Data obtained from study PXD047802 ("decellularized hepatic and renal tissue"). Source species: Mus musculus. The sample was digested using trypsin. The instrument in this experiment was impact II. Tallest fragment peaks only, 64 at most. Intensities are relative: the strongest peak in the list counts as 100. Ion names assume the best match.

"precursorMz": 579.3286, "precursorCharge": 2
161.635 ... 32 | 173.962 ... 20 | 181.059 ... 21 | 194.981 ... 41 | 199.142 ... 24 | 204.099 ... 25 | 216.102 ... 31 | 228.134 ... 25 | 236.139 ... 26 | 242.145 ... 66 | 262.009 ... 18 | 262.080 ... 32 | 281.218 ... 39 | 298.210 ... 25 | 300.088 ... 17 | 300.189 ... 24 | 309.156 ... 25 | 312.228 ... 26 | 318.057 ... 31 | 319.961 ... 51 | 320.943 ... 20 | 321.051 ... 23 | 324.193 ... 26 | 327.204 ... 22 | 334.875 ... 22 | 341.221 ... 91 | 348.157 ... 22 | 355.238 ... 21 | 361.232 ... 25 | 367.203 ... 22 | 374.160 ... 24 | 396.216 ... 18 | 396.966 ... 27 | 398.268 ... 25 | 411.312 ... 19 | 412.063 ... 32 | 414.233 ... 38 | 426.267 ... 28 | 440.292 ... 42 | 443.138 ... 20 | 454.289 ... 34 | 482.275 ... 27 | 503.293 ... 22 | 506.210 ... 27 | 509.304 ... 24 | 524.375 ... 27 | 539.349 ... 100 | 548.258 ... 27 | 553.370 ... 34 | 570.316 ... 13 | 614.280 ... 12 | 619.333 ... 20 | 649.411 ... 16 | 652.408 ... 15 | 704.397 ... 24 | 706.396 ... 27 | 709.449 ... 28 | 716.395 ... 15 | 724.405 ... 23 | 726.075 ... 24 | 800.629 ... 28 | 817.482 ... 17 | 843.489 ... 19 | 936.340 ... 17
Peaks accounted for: [(204.10, "y2"), (348.16, "y4"), (341.22, "b3"), (440.29, "b4"), (539.35, "b5"), (324.19, "b3-NH3"), (570.32, "prec-H2O++")]
Proposed sequence: IQVVVLSASGAN
How sure: uncertain
Measured neutral mass: 1156.643 Da